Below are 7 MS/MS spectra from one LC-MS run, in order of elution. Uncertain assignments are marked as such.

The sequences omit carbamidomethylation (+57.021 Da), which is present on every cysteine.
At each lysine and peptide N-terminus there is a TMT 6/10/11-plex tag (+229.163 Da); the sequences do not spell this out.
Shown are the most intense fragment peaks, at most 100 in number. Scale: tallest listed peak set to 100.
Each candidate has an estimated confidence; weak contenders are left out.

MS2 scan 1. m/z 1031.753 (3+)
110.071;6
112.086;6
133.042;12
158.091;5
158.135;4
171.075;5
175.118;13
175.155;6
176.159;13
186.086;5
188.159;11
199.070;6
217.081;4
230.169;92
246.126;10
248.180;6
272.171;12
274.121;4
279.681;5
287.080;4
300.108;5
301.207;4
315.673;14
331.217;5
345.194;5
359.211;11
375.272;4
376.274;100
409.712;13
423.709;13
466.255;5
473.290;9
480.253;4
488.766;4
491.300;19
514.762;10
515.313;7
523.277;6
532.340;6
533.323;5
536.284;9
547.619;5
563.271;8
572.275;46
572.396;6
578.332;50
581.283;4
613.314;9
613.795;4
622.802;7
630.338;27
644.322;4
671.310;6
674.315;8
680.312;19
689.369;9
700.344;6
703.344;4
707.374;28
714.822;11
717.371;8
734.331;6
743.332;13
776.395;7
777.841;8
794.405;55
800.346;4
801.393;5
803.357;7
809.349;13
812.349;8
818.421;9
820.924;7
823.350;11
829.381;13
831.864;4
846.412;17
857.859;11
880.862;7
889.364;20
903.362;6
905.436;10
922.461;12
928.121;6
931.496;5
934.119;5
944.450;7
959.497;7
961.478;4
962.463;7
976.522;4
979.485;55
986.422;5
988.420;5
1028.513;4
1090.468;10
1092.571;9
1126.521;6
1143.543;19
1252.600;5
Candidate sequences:
1) ERDSELS[Phospho]DTDS[Phospho]GCCLGQSESDK, 0.98
Peak labels: [(376.274, "y1"), (491.300, "y2"), (578.332, "y3"), (707.374, "y4"), (794.405, "y5"), (922.461, "y6"), (979.485, "y7"), (1092.571, "y8"), (1252.600, "y9"), (359.211, "b1"), (515.313, "b2"), (630.338, "b3"), (315.673, "b3²⁺"), (717.371, "b4"), (846.412, "b5"), (423.709, "b5²⁺"), (959.497, "b6"), (480.253, "b6²⁺"), (473.290, "y2-H2O"), (689.369, "y4-H2O"), (776.395, "y5-H2O"), (905.436, "y6-NH3"), (961.478, "y7-H2O"), (962.463, "y7-NH3"), (613.314, "b3-NH3"), (700.344, "b4-NH3"), (829.381, "b5-NH3"), (1028.513, "b7-H3PO4"), (514.762, "b7-H3PO4²⁺"), (1143.543, "b8-H3PO4"), (572.275, "b8-H3PO4²⁺"), (622.802, "b9-H3PO4²⁺"), (680.312, "b10-H3PO4²⁺"), (331.217, "a1"), (818.421, "a5"), (931.496, "a6"), (158.091, "internal-GQ-CO"), (186.086, "internal-GQ"), (199.070, "internal-SE-H2O"), (217.081, "internal-SE"), (246.126, "internal-CL-CO"), (274.121, "internal-CL"), (112.086, "R-NH3 immonium"), (133.042, "C(cam) immonium"), (230.169, "intact tag")]

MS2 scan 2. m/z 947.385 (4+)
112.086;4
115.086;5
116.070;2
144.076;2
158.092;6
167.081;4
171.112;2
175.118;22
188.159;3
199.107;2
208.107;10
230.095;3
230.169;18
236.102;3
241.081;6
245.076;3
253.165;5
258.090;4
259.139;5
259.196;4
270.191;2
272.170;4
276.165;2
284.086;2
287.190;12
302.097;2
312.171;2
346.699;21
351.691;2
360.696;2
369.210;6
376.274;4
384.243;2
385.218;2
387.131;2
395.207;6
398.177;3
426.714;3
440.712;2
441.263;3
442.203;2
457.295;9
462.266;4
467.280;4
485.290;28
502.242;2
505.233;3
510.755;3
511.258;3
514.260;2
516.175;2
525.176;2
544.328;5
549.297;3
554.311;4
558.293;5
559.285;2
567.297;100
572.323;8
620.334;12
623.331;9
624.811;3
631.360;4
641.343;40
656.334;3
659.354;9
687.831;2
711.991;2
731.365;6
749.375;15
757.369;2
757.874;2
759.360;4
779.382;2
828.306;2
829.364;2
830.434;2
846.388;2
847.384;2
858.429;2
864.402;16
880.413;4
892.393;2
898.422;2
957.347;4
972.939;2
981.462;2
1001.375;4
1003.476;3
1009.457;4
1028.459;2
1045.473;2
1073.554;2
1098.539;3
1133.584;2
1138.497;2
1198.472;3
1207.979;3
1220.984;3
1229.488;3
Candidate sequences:
1) GPTSSPCEEEGDEGEEDRT[Phospho]S[Phospho]DLRDEASSVTR, 0.55
2) GPTSS[Phospho]PCEEEGDEGEEDRTS[Phospho]DLRDEASSVTR, 0.20
3) GPTSS[Phospho]PCEEEGDEGEEDRT[Phospho]SDLRDEASSVTR, 0.20
The doubt is over which residue is modified.
Peak labels (first sequence): [(175.118, "y1"), (276.165, "y2"), (462.266, "y4"), (549.297, "y5"), (620.334, "y6"), (749.375, "y7"), (864.402, "y8"), (510.755, "y9²⁺"), (1133.584, "y10"), (567.297, "y10²⁺"), (624.811, "y11²⁺"), (287.190, "b1"), (384.243, "b2"), (485.290, "b3"), (572.323, "b4"), (659.354, "b5"), (1045.473, "b8"), (158.092, "y1-NH3"), (259.139, "y2-NH3"), (731.365, "y7-H2O"), (846.388, "y8-H2O"), (847.384, "y8-NH3"), (1003.476, "y9-NH3"), (502.242, "y9-NH3²⁺"), (558.293, "y10-H2O²⁺"), (467.280, "b3-H2O"), (554.311, "b4-H2O"), (641.343, "b5-H2O"), (898.422, "b7-H2O"), (259.196, "a1"), (457.295, "a3"), (544.328, "a4"), (631.360, "a5"), (171.112, "internal-PT-CO"), (199.107, "internal-PT"), (230.095, "internal-PC-CO"), (245.076, "internal-DE"), (258.090, "internal-PC"), (270.191, "internal-LR"), (284.086, "internal-EGD-H2O"), (302.097, "internal-EGD"), (385.218, "internal-DLR"), (387.131, "internal-PCE"), (514.260, "internal-LRDE"), (516.175, "internal-PCEE"), (112.086, "R-NH3 immonium"), (230.169, "intact tag"), (511.258, "y9²⁺ iso1")]

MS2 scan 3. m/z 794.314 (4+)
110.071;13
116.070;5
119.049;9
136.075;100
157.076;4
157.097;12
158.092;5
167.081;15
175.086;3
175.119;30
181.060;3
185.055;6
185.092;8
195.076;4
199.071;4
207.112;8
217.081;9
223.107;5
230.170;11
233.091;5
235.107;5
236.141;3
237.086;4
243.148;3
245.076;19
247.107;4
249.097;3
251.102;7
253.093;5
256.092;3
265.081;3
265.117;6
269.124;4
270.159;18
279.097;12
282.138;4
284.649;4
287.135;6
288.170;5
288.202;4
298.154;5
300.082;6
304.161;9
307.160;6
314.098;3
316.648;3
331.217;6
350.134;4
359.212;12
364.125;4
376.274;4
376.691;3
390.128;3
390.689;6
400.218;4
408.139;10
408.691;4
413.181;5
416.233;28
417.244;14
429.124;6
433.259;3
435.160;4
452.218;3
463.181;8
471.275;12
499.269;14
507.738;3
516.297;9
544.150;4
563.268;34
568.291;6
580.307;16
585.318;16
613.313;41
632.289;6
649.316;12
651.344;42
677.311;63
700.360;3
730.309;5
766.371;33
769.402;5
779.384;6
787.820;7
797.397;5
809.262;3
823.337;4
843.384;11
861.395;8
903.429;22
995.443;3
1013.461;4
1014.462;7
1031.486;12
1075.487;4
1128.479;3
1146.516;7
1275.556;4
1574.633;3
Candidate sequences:
1) EGM[Oxidation]NPSYDEYADS[Phospho]DEDQHDAYLER, 0.99
Peak labels: [(175.119, "y1"), (304.161, "y2"), (417.244, "y3"), (580.307, "y4"), (651.344, "y5"), (766.371, "y6"), (903.429, "y7"), (452.218, "y7²⁺"), (1031.486, "y8"), (1146.516, "y9"), (1275.556, "y10"), (359.212, "b1"), (416.233, "b2"), (563.268, "b3"), (677.311, "b4"), (861.395, "b6"), (158.092, "y1-NH3"), (287.135, "y2-NH3"), (400.218, "y3-NH3"), (1014.462, "y8-NH3"), (507.738, "y8-NH3²⁺"), (730.309, "y12-H3PO4²⁺"), (1574.633, "y13-H3PO4"), (787.820, "y13-H3PO4²⁺"), (823.337, "y14-H3PO4²⁺"), (499.269, "b3-CH4SO"), (613.313, "b4-CH4SO"), (797.397, "b6-CH4SO"), (843.384, "b6-H2O"), (1075.487, "b8-CH4SO"), (331.217, "a1"), (649.316, "a4"), (157.097, "internal-PS-CO"), (167.081, "internal-PS-H2O"), (185.092, "internal-PS"), (207.112, "internal-YA-CO"), (217.081, "internal-DE-CO"), (223.107, "internal-SY-CO"), (233.091, "internal-SY-H2O"), (235.107, "internal-YA"), (245.076, "internal-DE"), (251.102, "internal-SY"), (253.093, "internal-HD"), (279.097, "internal-YD"), (350.134, "internal-YAD"), (390.128, "internal-YDE-H2O"), (408.139, "internal-YDE"), (463.181, "internal-PSYD"), (110.071, "H immonium"), (136.075, "Y immonium"), (230.170, "intact tag")]

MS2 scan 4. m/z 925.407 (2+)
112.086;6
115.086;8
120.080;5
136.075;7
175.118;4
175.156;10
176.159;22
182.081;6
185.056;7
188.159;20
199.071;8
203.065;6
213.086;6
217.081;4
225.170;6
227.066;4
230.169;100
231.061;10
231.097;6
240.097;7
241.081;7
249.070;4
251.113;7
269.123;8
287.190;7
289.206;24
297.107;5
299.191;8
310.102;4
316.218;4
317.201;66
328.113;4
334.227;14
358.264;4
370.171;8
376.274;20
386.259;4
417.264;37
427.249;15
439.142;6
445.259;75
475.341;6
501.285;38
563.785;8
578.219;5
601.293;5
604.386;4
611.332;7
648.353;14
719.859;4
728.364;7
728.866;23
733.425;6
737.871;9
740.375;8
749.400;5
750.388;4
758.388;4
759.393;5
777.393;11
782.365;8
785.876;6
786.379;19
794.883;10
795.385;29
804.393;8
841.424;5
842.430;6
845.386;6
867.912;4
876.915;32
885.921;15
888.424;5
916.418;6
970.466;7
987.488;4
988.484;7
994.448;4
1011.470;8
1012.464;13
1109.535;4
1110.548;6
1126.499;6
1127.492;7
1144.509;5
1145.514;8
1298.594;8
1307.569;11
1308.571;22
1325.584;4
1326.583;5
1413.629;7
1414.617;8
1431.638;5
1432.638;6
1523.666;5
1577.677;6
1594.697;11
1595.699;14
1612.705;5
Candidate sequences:
1) SQPS[Phospho]ETERLTDDY, 0.50
2) SQPSET[Phospho]ERLTDDY, 0.45
The doubt is over which residue is modified.
Peak labels (first sequence): [(182.081, "y1"), (297.107, "y2"), (782.365, "y6"), (317.201, "b1"), (445.259, "b2"), (994.448, "y8-H2O"), (1307.569, "y11-H3PO4"), (427.249, "b2-H2O"), (611.332, "b4-H3PO4"), (740.375, "b5-H3PO4"), (841.424, "b6-H3PO4"), (970.466, "b7-H3PO4"), (563.785, "b8-H3PO4²⁺"), (728.364, "b11-H3PO4²⁺"), (785.876, "b12-H3PO4²⁺"), (289.206, "a1"), (417.264, "a2"), (112.086, "R-NH3 immonium"), (136.075, "Y immonium"), (230.169, "intact tag")]

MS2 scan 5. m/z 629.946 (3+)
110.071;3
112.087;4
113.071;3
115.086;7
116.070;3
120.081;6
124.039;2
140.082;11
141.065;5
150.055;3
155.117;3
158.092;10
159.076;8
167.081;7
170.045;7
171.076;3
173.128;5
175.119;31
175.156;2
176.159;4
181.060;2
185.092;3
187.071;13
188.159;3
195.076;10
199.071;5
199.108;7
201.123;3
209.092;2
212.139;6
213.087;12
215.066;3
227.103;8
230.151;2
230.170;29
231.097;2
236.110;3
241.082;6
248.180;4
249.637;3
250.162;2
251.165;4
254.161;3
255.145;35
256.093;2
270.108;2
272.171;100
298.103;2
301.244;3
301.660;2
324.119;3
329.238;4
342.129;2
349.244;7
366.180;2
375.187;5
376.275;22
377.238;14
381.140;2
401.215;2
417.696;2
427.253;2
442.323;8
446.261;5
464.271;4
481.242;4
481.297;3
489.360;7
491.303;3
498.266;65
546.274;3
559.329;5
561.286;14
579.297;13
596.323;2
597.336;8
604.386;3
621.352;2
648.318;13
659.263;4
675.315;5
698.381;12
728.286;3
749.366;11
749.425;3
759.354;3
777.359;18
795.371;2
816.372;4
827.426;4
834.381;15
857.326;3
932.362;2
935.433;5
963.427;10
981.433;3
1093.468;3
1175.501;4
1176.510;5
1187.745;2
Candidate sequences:
1) FSDS[Phospho]EGEETVPEPR, 0.75
2) FS[Phospho]DSEGEETVPEPR, 0.25
The doubt is over which residue is modified.
Peak labels (first sequence): [(175.119, "y1"), (272.171, "y2"), (401.215, "y3"), (498.266, "y4"), (249.637, "y4²⁺"), (597.336, "y5"), (698.381, "y6"), (827.426, "y7"), (377.238, "b1"), (464.271, "b2"), (579.297, "b3"), (932.362, "b6"), (158.092, "y1-NH3"), (254.161, "y2-H2O"), (255.145, "y2-NH3"), (481.242, "y4-NH3"), (446.261, "b2-H2O"), (561.286, "b3-H2O"), (648.318, "b4-H3PO4"), (728.286, "b4-H2O"), (777.359, "b5-H3PO4"), (857.326, "b5-H2O"), (834.381, "b6-H3PO4"), (963.427, "b7-H3PO4"), (349.244, "a1"), (159.076, "internal-EG-CO"), (173.128, "internal-TV-CO"), (187.071, "internal-EG"), (199.108, "internal-PE-CO"), (201.123, "internal-TV"), (209.092, "internal-PE-H2O"), (213.087, "internal-ET-H2O"), (227.103, "internal-PE"), (231.097, "internal-ET"), (112.087, "R-NH3 immonium"), (120.081, "F immonium"), (230.170, "intact tag")]

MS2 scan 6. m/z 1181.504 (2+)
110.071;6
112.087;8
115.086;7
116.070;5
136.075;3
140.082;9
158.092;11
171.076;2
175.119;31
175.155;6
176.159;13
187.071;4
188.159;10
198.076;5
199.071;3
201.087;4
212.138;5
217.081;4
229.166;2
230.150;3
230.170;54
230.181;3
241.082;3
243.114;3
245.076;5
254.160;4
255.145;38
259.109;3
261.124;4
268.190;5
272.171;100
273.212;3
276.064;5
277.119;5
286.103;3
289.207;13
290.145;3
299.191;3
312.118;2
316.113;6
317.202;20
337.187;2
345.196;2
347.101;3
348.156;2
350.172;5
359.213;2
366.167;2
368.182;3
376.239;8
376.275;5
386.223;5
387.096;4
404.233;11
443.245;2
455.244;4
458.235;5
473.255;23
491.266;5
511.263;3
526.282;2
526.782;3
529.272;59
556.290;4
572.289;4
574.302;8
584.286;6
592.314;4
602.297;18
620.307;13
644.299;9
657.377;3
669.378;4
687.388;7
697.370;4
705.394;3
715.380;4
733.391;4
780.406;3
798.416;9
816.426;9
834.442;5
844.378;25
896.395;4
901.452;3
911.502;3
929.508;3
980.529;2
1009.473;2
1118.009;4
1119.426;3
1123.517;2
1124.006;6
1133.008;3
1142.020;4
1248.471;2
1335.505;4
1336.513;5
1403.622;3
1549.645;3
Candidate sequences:
1) SSSEIT[Phospho]LSECDAEDAGEPR, 0.85
2) SSSEITLS[Phospho]ECDAEDAGEPR, 0.15
The doubt is over which residue is modified.
Peak labels (first sequence): [(175.119, "y1"), (272.171, "y2"), (458.235, "y4"), (529.272, "y5"), (644.299, "y6"), (844.378, "y8"), (1119.426, "y10"), (1248.471, "y11"), (1335.505, "y12"), (317.202, "b1"), (404.233, "b2"), (491.266, "b3"), (620.307, "b4"), (733.391, "b5"), (158.092, "y1-NH3"), (254.160, "y2-H2O"), (255.145, "y2-NH3"), (511.263, "y5-H2O"), (386.223, "b2-H2O"), (473.255, "b3-H2O"), (602.297, "b4-H2O"), (715.380, "b5-H2O"), (816.426, "b6-H3PO4"), (896.395, "b6-H2O"), (929.508, "b7-H3PO4"), (1009.473, "b7-H2O"), (289.207, "a1"), (376.239, "a2"), (592.314, "a4"), (705.394, "a5"), (187.071, "internal-DA"), (199.071, "internal-SE-H2O"), (201.087, "internal-AE"), (217.081, "internal-SE"), (245.076, "internal-ED"), (276.064, "internal-CD"), (316.113, "internal-DAE"), (347.101, "internal-CDA"), (112.087, "R-NH3 immonium"), (230.170, "intact tag"), (1336.513, "y12 iso1")]

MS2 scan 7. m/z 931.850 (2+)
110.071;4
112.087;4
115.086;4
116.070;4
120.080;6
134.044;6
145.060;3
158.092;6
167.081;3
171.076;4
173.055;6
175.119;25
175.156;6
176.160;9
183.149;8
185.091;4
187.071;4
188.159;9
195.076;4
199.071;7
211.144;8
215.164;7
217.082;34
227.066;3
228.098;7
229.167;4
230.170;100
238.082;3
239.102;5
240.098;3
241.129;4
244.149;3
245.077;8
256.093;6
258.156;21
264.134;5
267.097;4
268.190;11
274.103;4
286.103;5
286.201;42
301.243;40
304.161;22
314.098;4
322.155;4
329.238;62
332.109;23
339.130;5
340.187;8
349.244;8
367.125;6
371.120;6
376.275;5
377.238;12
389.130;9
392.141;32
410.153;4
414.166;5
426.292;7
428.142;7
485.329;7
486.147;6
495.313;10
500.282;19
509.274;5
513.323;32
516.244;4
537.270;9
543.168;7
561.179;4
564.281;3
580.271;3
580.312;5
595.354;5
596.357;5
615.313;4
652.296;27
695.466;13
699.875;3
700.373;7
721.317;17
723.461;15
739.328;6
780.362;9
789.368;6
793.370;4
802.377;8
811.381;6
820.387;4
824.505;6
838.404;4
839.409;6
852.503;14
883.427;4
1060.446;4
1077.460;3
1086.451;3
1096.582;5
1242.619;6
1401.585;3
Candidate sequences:
1) FCDSPT[Phospho]S[Phospho]DLEM[Oxidation]R, 0.40
2) FCDS[Phospho]PTS[Phospho]DLEM[Oxidation]R, 0.30
3) FCDS[Phospho]PT[Phospho]SDLEM[Oxidation]R, 0.20
The doubt is over which residue is modified.
Peak labels (first sequence): [(175.119, "y1"), (322.155, "y2"), (564.281, "y4"), (377.238, "b1"), (537.270, "b2"), (652.296, "b3"), (739.328, "b4"), (158.092, "y1-NH3"), (258.156, "y2-CH4SO"), (500.282, "y4-CH4SO"), (615.313, "y5-CH4SO"), (721.317, "b4-H2O"), (349.244, "a1"), (509.274, "a2"), (112.087, "R-NH3 immonium"), (120.080, "F immonium"), (230.170, "intact tag")]

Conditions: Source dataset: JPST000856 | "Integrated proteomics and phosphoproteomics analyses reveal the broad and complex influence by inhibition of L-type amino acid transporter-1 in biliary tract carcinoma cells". The origin of the sample is Homo sapiens. Sample conditions: strain: KKU-100; material: biliary tract cancer cells; extract: IMAC phosphopeptide enrichment. Digested with trypsin. Instrument: Q Exactive.